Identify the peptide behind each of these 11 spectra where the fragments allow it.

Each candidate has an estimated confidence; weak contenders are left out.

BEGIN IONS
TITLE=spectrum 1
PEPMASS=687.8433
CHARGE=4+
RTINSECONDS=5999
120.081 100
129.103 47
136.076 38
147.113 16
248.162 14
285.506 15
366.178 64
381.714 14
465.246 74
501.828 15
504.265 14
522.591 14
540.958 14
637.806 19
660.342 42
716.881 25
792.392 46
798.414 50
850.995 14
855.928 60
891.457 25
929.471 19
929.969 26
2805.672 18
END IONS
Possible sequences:
  DIHVPTEVFDYIDQGRNPQLYTK | 0.90
Theoretical neutral mass: 2747.3555 Da | Cleavages seen: 10 of 22 | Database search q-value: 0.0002
Peak assignments:
120.081	F immonium
129.103	y1-H2O
136.076	Y immonium
147.113	y1
248.162	y2
366.178	b3
465.246	b4
660.342	y11²⁺
716.881	y12²⁺
792.392	b7
798.414	y13²⁺
855.928	y14²⁺
891.457	b8
929.471	y15²⁺
929.969	y15²⁺ iso1

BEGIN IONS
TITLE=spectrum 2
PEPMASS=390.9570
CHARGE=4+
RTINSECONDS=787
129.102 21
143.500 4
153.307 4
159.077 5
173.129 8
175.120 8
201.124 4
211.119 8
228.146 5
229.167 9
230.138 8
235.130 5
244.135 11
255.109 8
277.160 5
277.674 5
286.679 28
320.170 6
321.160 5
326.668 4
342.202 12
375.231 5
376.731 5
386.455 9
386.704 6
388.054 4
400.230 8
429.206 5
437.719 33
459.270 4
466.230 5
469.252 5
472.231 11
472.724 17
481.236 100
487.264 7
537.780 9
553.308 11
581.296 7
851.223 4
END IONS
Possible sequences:
  DRKSISSMHRSTR | 0.90
Theoretical neutral mass: 1559.7951 Da | Cleavages seen: 5 of 12 | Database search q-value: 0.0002
Peak assignments:
173.129	int(SI-CO)
175.120	y1
201.124	int(SI)
235.130	b4-H2O²⁺
244.135	b4²⁺
255.109	b2-NH3
320.170	y5-NH3²⁺
321.160	y8³⁺
386.455	precursor-H2O⁴⁺
386.704	precursor-NH3⁴⁺
400.230	b3
429.206	y7-NH3²⁺
437.719	y7²⁺
459.270	a4
469.252	b4-H2O
472.231	y8-H2O²⁺
472.724	y8-NH3²⁺
481.236	y8²⁺
487.264	b4
537.780	y9²⁺
581.296	y10²⁺

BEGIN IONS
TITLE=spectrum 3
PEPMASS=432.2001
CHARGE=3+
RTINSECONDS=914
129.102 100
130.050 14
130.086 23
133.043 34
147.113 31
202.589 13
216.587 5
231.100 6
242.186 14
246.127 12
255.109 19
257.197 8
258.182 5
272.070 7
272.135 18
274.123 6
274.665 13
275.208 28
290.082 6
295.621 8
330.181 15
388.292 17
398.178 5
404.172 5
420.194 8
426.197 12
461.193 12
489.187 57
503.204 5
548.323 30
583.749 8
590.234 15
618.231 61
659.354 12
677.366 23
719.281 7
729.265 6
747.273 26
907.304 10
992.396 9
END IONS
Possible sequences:
  DRC[+57.0215]GEEC[+57.0215]LKK | 0.99
Theoretical neutral mass: 1293.5806 Da | Cleavages seen: 8 of 9 | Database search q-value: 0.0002
Peak assignments:
129.102	y1-H2O
130.086	y1-NH3
133.043	C(cam) immonium
147.113	y1
216.587	b3²⁺
242.186	int(LK)
246.127	int(C[+57.0215]L-CO)
255.109	b2-NH3
257.197	y2-H2O
258.182	y2-NH3
272.070	int(EC[+57.0215]-H2O)
272.135	b2
274.123	int(C[+57.0215]L)
274.665	y4²⁺
275.208	y2
290.082	int(EC[+57.0215])
330.181	y5-H2O²⁺
388.292	y3
404.172	a3
426.197	precursor-H2O³⁺
461.193	a4
489.187	b4
503.204	int(RC[+57.0215]GE)
548.323	y4
590.234	a5
618.231	b5
659.354	y5-H2O
677.366	y5
719.281	a6
729.265	b6-H2O
747.273	b6
907.304	b7

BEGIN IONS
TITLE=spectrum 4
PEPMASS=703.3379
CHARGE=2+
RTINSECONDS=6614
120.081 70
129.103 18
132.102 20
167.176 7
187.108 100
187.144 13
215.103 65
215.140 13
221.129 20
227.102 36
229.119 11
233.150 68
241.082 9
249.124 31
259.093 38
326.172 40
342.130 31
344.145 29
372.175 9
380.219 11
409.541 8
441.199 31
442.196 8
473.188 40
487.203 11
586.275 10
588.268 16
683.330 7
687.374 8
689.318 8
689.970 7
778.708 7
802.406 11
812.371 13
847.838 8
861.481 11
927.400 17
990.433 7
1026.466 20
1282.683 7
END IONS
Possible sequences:
  DVEEIDPEVFTI | 0.99
Theoretical neutral mass: 1404.6660 Da | Cleavages seen: 8 of 11 | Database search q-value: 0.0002
Peak assignments:
120.081	F immonium
132.102	y1
187.108	a2
215.103	b2
215.140	y2-H2O
221.129	int(FT-CO)
227.102	int(PE)
229.119	int(VE)
233.150	y2
241.082	int(EE-H2O)
249.124	int(FT)
259.093	int(EE)
326.172	int(IDP)
342.130	int(DPE)
344.145	b3
372.175	int(EEI)
380.219	y3
441.199	int(DPEV)
473.188	b4
487.203	int(EEID)
586.275	b5
687.374	y6-H2O
802.406	y7-H2O
927.400	b8
1026.466	b9

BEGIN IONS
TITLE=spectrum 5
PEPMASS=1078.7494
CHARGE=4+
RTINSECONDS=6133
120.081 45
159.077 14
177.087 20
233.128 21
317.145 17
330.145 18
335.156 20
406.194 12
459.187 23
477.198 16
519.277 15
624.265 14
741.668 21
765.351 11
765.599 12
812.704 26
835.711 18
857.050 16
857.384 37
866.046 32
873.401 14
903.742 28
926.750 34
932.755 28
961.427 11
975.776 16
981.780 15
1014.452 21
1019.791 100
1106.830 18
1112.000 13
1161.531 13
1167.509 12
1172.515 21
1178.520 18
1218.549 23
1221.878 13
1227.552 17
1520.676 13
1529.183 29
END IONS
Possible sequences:
  DTRC[+57.0215]NNTSKPSHTVDAHTAEVNC[+57.0215]LSFNPYSEFILATGSA | 0.90
Theoretical neutral mass: 4310.9597 Da | Cleavages seen: 16 of 38 | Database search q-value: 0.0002
Peak assignments:
120.081	F immonium
159.077	y2-H2O
177.087	y2
317.145	y4-H2O
335.156	y4
406.194	y5
477.198	int(PYSE)
519.277	y6
624.265	int(PYSEF)
741.668	b20³⁺
812.704	b22³⁺
857.384	b15²⁺
866.046	b23³⁺
903.742	b24³⁺
932.755	b25³⁺
961.427	b17²⁺
981.780	b26³⁺
1019.791	b27³⁺
1112.000	b20²⁺
1161.531	b21²⁺
1178.520	b31³⁺
1218.549	b22²⁺
1227.552	b32³⁺
1520.676	b27-NH3²⁺
1529.183	b27²⁺

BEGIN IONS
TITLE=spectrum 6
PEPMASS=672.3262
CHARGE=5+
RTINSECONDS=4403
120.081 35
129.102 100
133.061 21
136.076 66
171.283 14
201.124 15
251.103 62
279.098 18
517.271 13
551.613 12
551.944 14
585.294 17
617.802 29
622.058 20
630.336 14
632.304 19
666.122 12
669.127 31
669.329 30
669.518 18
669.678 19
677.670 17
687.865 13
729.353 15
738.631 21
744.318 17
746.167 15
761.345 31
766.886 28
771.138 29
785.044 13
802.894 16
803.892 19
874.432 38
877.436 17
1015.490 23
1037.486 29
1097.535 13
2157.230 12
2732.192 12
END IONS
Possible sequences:
  DYEKWGQRKKEGFTFEYKYLEDRDLN | 0.90
Theoretical neutral mass: 3356.6102 Da | Cleavages seen: 11 of 25 | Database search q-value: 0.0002
Peak assignments:
120.081	F immonium
133.061	y1
136.076	Y immonium
251.103	a2
279.098	b2
517.271	y4
551.613	b13³⁺
551.944	b13³⁺ iso1
585.294	b14³⁺
632.304	y5
729.353	y11²⁺
744.318	y6-NH3
761.345	y6
802.894	y12²⁺
874.432	y7
877.436	b14²⁺
1015.490	b16²⁺
1037.486	y8

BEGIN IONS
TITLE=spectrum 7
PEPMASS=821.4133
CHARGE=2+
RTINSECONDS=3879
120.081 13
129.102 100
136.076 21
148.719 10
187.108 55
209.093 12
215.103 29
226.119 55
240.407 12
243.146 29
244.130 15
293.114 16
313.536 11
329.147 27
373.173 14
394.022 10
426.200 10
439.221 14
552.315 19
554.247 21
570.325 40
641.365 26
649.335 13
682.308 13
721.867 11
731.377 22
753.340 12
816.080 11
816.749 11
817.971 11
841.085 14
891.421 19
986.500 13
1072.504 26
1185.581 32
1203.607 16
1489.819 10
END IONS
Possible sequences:
  DVNKLATFAQDKEY | 0.99
Theoretical neutral mass: 1640.8046 Da | Cleavages seen: 9 of 13 | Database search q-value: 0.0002
Peak assignments:
120.081	F immonium
136.076	Y immonium
187.108	a2
215.103	b2
243.146	int(NK)
244.130	int(DK)
293.114	y2-H2O
329.147	b3
373.173	int(DKE)
439.221	y3
552.315	b5-H2O
554.247	y4
570.325	b5
641.365	b6
682.308	y5
721.867	b13-H2O²⁺
753.340	y6
1072.504	y9
1185.581	y10
1203.607	b11

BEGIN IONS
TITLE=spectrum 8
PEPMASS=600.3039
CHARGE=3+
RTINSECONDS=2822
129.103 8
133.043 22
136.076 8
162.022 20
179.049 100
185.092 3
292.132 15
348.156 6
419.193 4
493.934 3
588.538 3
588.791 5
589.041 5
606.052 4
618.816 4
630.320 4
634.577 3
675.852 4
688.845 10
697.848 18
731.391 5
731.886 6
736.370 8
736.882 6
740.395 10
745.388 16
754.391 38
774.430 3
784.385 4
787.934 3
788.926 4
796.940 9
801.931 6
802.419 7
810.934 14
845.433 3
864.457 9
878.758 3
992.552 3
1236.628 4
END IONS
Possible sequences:
  DTIRSYKKEDGTLLC[+57.0215] | 0.99
Theoretical neutral mass: 1797.8931 Da | Cleavages seen: 7 of 14 | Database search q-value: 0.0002
Peak assignments:
133.043	C(cam) immonium
136.076	Y immonium
179.049	y1
292.132	y2
618.816	b10²⁺
688.845	b12-H2O²⁺
697.848	b12²⁺
736.370	b6
745.388	b13-H2O²⁺
754.391	b13²⁺
801.931	b14-H2O²⁺
802.419	b14-NH3²⁺
810.934	b14²⁺
864.457	b7
992.552	b8
1236.628	b10

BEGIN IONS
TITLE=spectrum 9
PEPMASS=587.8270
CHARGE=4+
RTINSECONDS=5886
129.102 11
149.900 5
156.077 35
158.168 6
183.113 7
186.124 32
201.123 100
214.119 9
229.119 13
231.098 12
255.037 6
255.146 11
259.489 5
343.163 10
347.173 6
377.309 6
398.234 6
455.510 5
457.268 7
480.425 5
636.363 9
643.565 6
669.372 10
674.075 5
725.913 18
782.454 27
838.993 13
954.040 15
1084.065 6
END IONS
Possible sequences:
  DINVTEILISNKRNLELQVH | 0.90
Theoretical neutral mass: 2347.2860 Da | Cleavages seen: 9 of 19 | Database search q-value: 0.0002
Peak assignments:
156.077	y1
186.124	int(NV-CO)
201.123	a2
214.119	int(NV)
229.119	b2
231.098	int(TE)
255.146	y2
343.163	b3
457.268	int(TEIL)
636.363	y16³⁺
669.372	y11²⁺
725.913	y12²⁺
782.454	y13²⁺
838.993	y14²⁺
954.040	y16²⁺

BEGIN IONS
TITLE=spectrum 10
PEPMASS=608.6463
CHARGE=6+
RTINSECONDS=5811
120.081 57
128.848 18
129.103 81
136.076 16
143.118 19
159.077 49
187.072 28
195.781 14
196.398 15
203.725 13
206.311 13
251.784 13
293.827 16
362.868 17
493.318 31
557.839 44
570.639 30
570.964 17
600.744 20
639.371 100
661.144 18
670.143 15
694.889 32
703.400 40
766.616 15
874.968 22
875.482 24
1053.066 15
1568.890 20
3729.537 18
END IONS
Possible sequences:
  DAVNSRDTENAELKNQIDDLQYELLKVRSRN | 0.60
Peak assignments:
136.076	Y immonium
159.077	a2
187.072	b2
493.318	y8²⁺
557.839	y9²⁺
639.371	y10²⁺
694.889	y11-NH3²⁺
703.400	y11²⁺
874.968	y14²⁺

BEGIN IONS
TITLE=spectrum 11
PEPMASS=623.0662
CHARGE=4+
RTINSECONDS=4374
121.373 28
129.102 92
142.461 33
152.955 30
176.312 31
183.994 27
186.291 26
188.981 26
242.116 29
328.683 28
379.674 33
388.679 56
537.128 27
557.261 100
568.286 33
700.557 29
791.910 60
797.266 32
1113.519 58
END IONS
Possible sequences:
  DRFC[+57.0215]KSILDIKPFDRC[+57.0215]QYK | 0.60
Peak assignments:
129.102	y1-H2O
388.679	b6-H2O²⁺
557.261	y8²⁺
568.286	b9²⁺
791.910	y12²⁺
1113.519	y8

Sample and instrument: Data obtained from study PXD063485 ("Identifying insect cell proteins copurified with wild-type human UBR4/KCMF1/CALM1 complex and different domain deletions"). Origin (species): Trichoplusia ni. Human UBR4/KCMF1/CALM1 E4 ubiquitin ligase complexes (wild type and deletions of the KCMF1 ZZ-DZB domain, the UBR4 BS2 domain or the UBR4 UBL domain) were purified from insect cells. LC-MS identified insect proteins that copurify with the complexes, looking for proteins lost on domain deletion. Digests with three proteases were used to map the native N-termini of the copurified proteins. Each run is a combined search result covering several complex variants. The digest was prepared with Asp-N. Mass spectrometer Orbitrap Exploris 480, fragmentation HCD.